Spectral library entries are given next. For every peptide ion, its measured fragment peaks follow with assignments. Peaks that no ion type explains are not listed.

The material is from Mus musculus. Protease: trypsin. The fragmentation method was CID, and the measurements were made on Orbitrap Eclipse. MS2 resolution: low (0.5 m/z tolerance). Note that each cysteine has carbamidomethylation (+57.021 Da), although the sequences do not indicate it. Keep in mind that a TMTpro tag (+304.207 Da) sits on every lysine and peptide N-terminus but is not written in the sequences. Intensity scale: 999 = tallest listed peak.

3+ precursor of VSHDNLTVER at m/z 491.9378
- 314.72 (226) b3 2+
- 372.27 (999) b4 2+
- 403.26 (199) y3
- 404.30 (316) b1
- 429.44 (975) b5 2+
- 504.54 (577) y4
- 617.39 (367) y5
- 618.34 (79) y5 iso1
- 628.61 (80) b3
- 650.56 (264) b9 2+
- 731.60 (439) y6
- 846.58 (260) y7
Estimated confidence: firm, 99%